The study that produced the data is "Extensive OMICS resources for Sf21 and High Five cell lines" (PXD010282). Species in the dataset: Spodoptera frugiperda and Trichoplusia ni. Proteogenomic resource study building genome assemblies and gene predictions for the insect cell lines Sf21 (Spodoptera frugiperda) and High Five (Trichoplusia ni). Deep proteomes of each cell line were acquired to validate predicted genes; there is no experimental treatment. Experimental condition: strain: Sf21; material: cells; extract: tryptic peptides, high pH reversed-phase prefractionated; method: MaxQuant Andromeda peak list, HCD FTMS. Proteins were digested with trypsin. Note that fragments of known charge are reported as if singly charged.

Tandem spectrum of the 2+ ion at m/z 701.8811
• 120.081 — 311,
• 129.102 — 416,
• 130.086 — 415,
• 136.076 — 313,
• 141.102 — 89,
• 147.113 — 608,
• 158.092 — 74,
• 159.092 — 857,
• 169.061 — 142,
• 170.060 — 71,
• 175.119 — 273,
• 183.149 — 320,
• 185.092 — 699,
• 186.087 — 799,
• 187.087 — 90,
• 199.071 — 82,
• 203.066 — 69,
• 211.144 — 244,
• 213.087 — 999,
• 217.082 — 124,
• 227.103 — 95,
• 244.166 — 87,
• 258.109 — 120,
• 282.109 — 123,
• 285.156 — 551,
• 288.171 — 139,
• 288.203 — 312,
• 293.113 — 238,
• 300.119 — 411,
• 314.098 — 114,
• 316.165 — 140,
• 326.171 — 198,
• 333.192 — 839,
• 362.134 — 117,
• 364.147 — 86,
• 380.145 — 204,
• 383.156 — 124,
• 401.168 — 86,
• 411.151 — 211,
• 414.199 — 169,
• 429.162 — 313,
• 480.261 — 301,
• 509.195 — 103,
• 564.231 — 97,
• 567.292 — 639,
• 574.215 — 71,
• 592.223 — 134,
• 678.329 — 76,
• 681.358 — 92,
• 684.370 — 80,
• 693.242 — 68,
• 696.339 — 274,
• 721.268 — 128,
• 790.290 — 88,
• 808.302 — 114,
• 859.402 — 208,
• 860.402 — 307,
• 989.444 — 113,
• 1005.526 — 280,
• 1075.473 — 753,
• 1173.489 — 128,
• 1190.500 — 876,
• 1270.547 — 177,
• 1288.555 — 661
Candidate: GQVIPEVLEQYK
Estimated probability: 0.90
Could also be: none in contention
Mass error: -1.9 ppm
Cleavages seen: 4 of 11
Neutral mass: 1401.748 Da
Peak assignments: 129.102 y1-H2O, 130.086 y1-NH3, 136.076 imm Y, 147.113 y1, 158.092 a2, 169.061 b2-NH3, 186.087 b2, 285.156 b3, 1005.526 y8